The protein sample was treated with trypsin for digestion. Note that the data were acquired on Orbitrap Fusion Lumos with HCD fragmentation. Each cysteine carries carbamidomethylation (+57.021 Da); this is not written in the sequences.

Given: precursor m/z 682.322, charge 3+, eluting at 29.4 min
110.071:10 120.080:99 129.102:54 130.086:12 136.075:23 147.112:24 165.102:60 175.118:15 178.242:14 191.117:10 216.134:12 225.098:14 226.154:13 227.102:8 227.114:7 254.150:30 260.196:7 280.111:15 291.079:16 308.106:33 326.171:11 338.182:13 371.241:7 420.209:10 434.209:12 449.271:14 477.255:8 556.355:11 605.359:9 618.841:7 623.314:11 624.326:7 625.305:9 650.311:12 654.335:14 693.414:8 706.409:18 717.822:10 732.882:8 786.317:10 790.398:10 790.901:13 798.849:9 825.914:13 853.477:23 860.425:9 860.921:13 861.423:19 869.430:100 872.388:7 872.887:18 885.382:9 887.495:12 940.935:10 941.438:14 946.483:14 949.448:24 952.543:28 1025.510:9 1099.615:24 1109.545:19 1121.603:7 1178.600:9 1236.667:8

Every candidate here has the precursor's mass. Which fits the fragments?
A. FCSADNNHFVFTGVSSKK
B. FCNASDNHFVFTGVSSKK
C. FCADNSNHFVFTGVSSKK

Pick A, FCSADNNHFVFTGVSSKK. The number of matched b and y ions is 16 for A, 13 for B and 13 for C.

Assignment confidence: 0.99
Annotated peaks: 869.43: y16++ | 120.08: imm F | 129.10: y1-H2O | 308.11: b2 | 952.54: y9 | 147.11: y1 | 949.45: y17++ | 1099.62: y10 | 853.48: y8 | 861.42: y16-NH3++ isotope | 706.41: y7 | 280.11: a2 | 449.27: y4 | 825.91: y15++ | 790.90: y14++ isotope | 860.92: y16-NH3++ | 216.13: y4-H2O++ | 130.09: y1-NH3 | 790.40: y14++ | 110.07: imm H | 605.36: y6 | 860.43: y16-H2O++ | 798.85: b14++ | 732.88: y13++ | 1236.67: y11 | 618.84: y11++